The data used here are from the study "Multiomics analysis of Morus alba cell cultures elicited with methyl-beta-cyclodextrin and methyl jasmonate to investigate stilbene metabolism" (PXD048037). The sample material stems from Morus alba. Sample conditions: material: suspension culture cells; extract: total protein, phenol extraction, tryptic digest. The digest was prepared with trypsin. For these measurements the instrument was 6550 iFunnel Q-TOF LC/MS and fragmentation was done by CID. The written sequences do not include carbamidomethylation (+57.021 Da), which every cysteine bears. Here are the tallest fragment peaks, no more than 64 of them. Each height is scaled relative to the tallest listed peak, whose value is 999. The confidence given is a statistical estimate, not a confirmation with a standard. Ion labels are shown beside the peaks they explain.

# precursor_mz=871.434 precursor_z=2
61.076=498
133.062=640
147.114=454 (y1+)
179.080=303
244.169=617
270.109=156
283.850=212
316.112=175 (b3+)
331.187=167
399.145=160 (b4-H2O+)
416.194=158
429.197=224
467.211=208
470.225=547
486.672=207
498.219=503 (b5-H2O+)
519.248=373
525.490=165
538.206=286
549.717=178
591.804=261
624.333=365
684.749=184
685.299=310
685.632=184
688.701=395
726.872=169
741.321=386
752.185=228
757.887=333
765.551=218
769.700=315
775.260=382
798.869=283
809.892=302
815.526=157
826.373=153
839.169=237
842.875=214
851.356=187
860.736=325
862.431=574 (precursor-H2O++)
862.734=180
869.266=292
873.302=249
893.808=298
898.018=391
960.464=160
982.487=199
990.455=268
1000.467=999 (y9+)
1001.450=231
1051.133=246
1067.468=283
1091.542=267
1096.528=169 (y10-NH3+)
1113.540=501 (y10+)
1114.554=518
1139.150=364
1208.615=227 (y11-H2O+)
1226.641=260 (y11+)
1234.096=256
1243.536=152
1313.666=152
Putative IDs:
- EGETVLLPEYGGTQVK with a sodium ion in place of a proton (+21.982 Da); the site is not settled | tentative, 40%
- other | tentative, 60%